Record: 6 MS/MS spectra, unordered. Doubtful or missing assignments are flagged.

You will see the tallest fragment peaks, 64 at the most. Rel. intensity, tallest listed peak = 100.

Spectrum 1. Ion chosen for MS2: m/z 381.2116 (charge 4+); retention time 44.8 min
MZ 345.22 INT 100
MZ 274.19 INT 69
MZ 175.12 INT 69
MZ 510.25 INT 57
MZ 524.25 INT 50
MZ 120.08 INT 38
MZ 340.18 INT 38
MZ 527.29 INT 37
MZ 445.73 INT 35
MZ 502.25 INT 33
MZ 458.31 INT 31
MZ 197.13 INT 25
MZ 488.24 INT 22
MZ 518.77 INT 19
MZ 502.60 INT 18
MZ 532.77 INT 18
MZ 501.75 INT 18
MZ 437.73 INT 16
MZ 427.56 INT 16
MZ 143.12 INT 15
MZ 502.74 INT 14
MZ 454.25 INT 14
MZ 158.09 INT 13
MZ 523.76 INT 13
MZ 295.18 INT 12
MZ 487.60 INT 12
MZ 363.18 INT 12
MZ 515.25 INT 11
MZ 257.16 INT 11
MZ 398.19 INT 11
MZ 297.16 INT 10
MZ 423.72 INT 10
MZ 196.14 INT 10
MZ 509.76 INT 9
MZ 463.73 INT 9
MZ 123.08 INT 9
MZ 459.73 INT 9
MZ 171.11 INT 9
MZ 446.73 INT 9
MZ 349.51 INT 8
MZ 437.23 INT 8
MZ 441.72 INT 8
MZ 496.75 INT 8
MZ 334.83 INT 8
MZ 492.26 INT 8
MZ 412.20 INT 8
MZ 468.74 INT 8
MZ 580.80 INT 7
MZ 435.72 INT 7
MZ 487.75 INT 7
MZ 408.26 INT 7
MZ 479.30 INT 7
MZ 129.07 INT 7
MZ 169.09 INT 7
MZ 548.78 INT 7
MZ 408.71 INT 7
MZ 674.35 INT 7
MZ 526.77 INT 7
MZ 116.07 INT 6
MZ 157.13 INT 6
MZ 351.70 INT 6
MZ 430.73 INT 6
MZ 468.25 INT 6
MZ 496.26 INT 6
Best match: QIALAVLSTELAVR and a calcium ion in place of two protons (+37.947 Da), position not fixed by the fragments
Match probability: 40%
Other contenders: anything else - 60%
Fragment annotation: 158.09 (y1-NH3), 175.12 (y1), 257.16 (y2-NH3), 274.19 (y2), 295.18 (b3-H2O), 345.22 (y3), 408.26 (b4-H2O), 458.31 (y4), 463.73 (y8²⁺), 479.30 (b5-H2O), 548.78 (y10²⁺)

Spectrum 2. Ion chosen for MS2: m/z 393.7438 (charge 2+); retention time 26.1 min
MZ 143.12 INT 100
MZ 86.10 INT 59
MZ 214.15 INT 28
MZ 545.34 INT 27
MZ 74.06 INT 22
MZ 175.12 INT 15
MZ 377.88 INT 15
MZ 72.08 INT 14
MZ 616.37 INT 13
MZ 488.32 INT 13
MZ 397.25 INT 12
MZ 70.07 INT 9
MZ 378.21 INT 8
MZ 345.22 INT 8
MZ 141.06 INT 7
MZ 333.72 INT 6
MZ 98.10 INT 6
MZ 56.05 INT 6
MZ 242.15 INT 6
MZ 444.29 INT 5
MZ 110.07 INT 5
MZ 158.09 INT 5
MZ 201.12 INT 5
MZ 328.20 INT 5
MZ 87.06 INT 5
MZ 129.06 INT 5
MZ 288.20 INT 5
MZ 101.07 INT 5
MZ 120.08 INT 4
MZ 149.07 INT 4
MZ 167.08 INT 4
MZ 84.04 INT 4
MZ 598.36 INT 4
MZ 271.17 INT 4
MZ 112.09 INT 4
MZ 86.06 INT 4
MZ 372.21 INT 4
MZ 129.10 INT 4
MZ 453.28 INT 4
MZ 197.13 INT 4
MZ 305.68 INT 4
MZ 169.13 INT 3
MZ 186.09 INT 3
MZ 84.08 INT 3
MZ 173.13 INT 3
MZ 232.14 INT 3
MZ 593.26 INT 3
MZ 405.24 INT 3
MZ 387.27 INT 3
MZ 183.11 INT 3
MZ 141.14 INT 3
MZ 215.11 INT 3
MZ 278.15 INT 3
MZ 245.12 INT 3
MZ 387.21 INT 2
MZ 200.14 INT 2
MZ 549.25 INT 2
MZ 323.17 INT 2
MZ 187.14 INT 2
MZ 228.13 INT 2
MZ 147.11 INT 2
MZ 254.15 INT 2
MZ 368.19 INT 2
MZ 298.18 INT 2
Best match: QLGSLLR
Match probability: 55%
Other contenders: anything else - 45%
Fragment annotation: 84.04 (imm(Q-NH3)), 86.10 (imm(L/I)), 101.07 (a1), 112.09 (imm(R-NH3)), 158.09 (y1-NH3), 175.12 (y1), 214.15 (a2), 242.15 (b2), 271.17 (a3), 288.20 (y2), 368.19 (b4-H2O), 488.32 (y4), 545.34 (y5)

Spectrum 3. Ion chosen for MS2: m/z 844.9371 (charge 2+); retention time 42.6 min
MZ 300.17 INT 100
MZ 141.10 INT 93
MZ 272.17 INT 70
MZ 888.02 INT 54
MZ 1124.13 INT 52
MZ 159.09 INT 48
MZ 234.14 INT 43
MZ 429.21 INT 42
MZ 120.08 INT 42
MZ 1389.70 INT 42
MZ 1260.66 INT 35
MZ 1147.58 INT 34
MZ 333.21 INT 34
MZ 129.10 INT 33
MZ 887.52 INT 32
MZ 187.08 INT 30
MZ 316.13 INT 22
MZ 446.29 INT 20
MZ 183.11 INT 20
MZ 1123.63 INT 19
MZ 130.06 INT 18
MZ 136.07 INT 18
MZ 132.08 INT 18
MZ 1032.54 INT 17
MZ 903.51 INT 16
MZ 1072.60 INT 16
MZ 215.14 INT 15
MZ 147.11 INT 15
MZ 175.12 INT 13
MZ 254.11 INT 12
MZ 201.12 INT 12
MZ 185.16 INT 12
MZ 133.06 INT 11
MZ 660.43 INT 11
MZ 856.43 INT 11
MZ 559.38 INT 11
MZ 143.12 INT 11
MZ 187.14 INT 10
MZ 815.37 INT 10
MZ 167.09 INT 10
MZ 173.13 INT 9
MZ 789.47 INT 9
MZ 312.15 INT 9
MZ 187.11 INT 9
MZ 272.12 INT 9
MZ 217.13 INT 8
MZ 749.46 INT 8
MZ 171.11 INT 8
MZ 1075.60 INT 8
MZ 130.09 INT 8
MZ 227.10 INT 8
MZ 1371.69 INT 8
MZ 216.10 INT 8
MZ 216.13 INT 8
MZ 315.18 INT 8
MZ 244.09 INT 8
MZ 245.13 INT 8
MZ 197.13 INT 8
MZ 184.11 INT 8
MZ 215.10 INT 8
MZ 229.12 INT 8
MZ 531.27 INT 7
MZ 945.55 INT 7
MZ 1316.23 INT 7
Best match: LWELDENETLIVSK
Match probability: 99%
Fragment annotation: 129.10 (y1-H2O), 130.09 (y1-NH3), 147.11 (y1), 159.09 (imm(W)), 187.11 (internal VS), 187.14 (internal TL-CO), 197.13 (internal TL-H2O), 201.12 (internal LD-CO), 215.14 (internal TL), 216.13 (y2-H2O), 229.12 (internal LD), 234.14 (y2), 244.09 (internal EN), 272.17 (a2), 300.17 (b2), 316.13 (internal WE), 333.21 (y3), 429.21 (b3), 446.29 (y4), 559.38 (y5), 660.43 (y6), 789.47 (y7), 903.51 (y8), 1032.54 (y9), 1147.58 (y10), 1260.66 (y11), 1371.69 (y12-H2O), 1389.70 (y12)

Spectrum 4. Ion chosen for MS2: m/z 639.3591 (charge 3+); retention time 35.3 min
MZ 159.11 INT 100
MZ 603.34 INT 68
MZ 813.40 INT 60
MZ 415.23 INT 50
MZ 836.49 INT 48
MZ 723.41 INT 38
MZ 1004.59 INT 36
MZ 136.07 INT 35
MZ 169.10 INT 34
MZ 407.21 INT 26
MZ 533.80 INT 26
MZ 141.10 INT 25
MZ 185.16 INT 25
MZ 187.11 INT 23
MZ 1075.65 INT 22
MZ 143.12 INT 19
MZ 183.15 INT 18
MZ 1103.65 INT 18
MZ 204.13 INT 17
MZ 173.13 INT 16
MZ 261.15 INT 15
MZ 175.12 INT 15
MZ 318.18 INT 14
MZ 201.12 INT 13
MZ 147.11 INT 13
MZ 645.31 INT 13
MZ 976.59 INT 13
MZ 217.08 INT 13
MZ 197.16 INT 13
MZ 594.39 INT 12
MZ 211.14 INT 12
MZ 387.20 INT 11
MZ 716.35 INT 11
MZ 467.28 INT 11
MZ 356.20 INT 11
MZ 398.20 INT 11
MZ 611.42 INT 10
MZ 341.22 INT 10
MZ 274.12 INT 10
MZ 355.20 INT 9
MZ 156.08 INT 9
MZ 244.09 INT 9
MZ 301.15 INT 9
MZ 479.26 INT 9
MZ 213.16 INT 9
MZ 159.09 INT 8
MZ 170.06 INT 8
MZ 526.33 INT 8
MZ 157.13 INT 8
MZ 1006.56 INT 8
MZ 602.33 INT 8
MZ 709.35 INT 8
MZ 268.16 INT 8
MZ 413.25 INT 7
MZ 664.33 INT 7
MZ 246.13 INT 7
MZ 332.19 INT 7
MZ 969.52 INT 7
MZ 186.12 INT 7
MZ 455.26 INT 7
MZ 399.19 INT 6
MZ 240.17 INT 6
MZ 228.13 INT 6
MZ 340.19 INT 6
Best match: [+57.0215]-GLRPLELPAVPATEPGNK
Match probability: 65%
Other contenders: anything else - 35%
Fragment annotation: 147.11 (y1), 228.13 (b2), 261.15 (y2), 268.16 (internal PAV), 301.15 (y3-NH3), 318.18 (y3), 398.20 (y4-NH3), 407.21 (y8²⁺), 415.23 (y4), 467.28 (b8²⁺), 645.31 (y6), 716.35 (y7), 723.41 (b6), 813.40 (y8), 836.49 (b7), 976.59 (a9), 1004.59 (b9), 1075.65 (a10), 1103.65 (b10)

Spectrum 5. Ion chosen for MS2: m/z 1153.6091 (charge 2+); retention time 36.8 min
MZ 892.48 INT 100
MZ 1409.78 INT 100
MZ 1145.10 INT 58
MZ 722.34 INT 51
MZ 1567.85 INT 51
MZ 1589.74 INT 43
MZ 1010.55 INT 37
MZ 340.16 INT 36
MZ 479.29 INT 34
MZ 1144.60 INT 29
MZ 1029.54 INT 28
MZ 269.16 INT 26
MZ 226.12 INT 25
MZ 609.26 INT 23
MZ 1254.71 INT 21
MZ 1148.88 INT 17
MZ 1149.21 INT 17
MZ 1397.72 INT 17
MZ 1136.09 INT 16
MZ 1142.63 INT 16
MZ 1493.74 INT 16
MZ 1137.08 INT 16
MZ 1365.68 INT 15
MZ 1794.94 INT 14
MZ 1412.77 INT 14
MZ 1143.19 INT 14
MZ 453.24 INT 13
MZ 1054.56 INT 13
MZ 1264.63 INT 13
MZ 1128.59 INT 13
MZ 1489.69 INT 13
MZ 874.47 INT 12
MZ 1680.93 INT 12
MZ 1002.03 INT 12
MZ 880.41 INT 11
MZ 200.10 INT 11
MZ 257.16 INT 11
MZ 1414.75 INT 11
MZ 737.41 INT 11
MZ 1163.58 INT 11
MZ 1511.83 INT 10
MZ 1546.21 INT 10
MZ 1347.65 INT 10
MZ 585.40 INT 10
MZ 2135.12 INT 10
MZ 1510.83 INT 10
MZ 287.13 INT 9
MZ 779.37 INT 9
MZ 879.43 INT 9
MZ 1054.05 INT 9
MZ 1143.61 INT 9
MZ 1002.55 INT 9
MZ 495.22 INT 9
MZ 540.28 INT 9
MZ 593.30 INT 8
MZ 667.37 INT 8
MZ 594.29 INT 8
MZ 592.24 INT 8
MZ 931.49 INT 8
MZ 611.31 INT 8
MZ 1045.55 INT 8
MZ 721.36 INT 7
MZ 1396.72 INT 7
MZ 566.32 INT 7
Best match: QASPQNLGTPGLLHPQTSPLLH
Match probability: 99%
Fragment annotation: 200.10 (b2), 226.12 (internal PQ), 269.16 (y2), 287.13 (b3), 340.16 (internal PQN), 453.24 (internal PQNL), 479.29 (y4), 495.22 (b5-NH3), 566.32 (y5), 609.26 (b6-NH3), 611.31 (internal PQNLGT), 667.37 (y6), 721.36 (b7-H2O), 722.34 (b7-NH3), 779.37 (b8-NH3), 874.47 (y8-H2O), 879.43 (b9-H2O), 880.41 (b9-NH3), 892.48 (y8), 1002.03 (y19-NH3²⁺), 1010.55 (y19²⁺), 1029.54 (y9), 1045.55 (y20-NH3²⁺), 1054.05 (y20²⁺), 1054.56 (y20²⁺ 13C), 1142.63 (y10), 1144.60 (parent-H2O²⁺), 1145.10 (parent-NH3²⁺), 1396.72 (b14-H2O), 1397.72 (b14-NH3), 1409.78 (y13), 1414.75 (b14), 1510.83 (y14), 1511.83 (y14 13C), 1567.85 (y15), 1680.93 (y16)

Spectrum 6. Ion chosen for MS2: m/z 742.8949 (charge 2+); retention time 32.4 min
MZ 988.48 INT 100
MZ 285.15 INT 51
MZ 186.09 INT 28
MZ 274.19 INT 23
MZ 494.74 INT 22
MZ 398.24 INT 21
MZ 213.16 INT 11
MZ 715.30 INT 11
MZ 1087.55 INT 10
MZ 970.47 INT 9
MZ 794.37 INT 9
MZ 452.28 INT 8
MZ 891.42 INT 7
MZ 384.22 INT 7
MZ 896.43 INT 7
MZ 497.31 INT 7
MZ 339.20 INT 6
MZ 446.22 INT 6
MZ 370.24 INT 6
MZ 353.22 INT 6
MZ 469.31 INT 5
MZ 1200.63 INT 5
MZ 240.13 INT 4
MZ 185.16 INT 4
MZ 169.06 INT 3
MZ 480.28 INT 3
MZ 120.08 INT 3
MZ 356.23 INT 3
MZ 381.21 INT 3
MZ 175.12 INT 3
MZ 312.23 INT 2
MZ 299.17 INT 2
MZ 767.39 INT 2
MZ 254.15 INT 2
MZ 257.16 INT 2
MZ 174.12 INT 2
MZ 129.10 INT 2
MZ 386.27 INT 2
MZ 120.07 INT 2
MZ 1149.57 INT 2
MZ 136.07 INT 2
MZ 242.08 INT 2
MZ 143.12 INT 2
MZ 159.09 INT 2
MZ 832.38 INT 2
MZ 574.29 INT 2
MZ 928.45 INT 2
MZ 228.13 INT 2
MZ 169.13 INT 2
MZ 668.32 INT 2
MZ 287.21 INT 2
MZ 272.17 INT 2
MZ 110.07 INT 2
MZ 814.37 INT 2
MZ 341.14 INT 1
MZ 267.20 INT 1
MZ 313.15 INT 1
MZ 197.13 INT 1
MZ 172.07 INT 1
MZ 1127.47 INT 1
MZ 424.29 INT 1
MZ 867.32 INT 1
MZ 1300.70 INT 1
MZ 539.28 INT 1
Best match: GQVLVPPGYGQDVR
Match probability: 99%
Fragment annotation: 136.07 (imm(Y)), 169.06 (b2-NH3), 169.13 (internal VP-CO), 175.12 (y1), 185.16 (internal VL-CO), 186.09 (b2), 197.13 (internal VP), 213.16 (internal VL), 228.13 (internal QV), 257.16 (a3), 274.19 (y2), 285.15 (b3), 312.23 (internal VLV), 370.24 (a4), 381.21 (b4-NH3), 398.24 (b4), 446.22 (y8²⁺), 469.31 (a5), 480.28 (b5-NH3), 494.74 (y9²⁺), 497.31 (b5), 574.29 (y5), 794.37 (y7), 891.42 (y8), 970.47 (y9-H2O), 988.48 (y9), 1087.55 (y10), 1200.63 (y11)

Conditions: Species: Homo sapiens. Proteins were digested with trypsin. How were the spectra acquired? On Q Exactive, using HCD.